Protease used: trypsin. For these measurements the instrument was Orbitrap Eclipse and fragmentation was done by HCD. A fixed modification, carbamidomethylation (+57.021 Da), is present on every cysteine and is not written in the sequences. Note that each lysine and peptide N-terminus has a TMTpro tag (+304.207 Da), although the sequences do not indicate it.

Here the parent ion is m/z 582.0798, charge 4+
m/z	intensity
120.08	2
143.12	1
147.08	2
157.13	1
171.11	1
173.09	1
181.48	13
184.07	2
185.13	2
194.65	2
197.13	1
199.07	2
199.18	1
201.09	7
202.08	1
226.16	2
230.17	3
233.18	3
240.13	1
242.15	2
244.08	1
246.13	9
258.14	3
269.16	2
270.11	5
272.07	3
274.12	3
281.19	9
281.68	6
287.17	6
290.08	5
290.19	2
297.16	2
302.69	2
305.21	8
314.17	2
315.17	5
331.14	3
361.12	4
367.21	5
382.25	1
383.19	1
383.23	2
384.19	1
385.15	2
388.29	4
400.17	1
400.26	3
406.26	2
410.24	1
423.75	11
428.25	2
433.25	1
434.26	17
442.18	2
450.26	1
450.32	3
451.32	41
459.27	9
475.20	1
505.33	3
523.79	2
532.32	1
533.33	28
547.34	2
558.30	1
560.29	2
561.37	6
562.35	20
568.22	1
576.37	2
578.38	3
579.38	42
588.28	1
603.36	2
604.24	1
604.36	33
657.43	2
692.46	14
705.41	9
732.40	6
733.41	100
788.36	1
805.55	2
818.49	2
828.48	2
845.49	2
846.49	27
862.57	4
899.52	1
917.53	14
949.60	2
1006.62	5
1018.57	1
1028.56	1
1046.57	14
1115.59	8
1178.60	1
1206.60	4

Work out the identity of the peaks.
int. VA-CO = 143.12 | int. LA-CO = 157.13 | int. VA = 171.11 | int. AE-CO = 173.09 | int. GSG-H2O = 184.07 | int. LA = 185.13 | int. AE = 201.09 | int. GSG = 202.08 | y_1++ = 226.16 | int. IGS-H2O = 240.13 | int. IQ = 242.15 | int. CI-CO = 246.13 | int. IGS = 258.14 | int. EC-H2O = 272.07 | int. CI = 274.12 | y_2-NH3++ = 281.68 | int. EC = 290.08 | y_2++ = 290.19 | tag ion = 305.21 | int. AEL = 314.17 | int. IGSG = 315.17 | int. CIG = 331.14 | int. AEC = 361.12 | a_1+ = 406.26 | b_1+ = 434.26 | y_1+ = 451.32 | a_2+ = 505.33 | b_2+ = 533.33 | y_2-H2O+ = 561.37 | y_2-NH3+ = 562.35 | a_3+ = 576.37 | y_2+ = 579.38 | b_3+ = 604.36 | y_3+ = 692.46 | a_4+ = 705.41 | b_4+ = 733.41 | y_4+ = 805.55 | a_5+ = 818.49 | b_5-H2O+ = 828.48 | b_5+ = 846.49 | y_5+ = 862.57 | b_6-H2O+ = 899.52 | b_6+ = 917.53 | y_6+ = 949.60 | y_7+ = 1006.62 | a_7+ = 1018.57 | b_7-H2O+ = 1028.56 | b_7+ = 1046.57 | a_8+ = 1178.60 | b_8+ = 1206.60

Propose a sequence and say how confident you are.
EVAELAECIGSGLIQK - 0.99

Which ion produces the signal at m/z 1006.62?
m/z 1006.62 = y_7+; the last 7 residues (GSGLIQK), charge 1+.

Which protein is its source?
Long-chain-fatty-acid--CoA ligase 1 (Acsl1, P41216, Mus musculus), residues 126 to 141.